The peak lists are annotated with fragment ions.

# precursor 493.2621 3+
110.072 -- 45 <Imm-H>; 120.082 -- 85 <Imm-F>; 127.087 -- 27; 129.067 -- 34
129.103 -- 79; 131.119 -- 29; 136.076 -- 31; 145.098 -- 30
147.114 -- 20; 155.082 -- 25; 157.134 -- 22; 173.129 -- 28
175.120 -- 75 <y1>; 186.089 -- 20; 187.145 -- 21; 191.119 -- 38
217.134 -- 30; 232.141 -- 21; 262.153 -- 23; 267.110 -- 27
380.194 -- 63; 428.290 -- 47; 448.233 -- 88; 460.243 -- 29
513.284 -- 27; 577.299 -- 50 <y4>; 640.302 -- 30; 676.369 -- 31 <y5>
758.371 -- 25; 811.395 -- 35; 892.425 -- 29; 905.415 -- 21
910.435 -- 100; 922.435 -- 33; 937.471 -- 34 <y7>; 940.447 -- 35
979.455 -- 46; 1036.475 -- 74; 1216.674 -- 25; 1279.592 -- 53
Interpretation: LQEAVNFVHQHR, fairly confident, 90%
Mods: none
Elemental formula: C65H100N22O18
Monoisotopic mass: 1476.7586 Da
Explained intensity: 20%
Precursor neutral mass: 1476.764 Da

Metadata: Sample organism: Enterobacter cloacae. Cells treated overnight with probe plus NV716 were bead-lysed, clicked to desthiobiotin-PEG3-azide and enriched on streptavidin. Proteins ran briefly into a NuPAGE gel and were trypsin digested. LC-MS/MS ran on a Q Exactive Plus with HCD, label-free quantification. Recorded for this sample: strain: ATCC 23355; material: cell lysate; extract: streptavidin enrichment of click-labelled proteins. The peptides result from digestion with trypsin. The instrument in this experiment was Q Exactive Plus. The peak lists were processed by MaxQuant, which moves fragments of known charge to their 1+ m/z.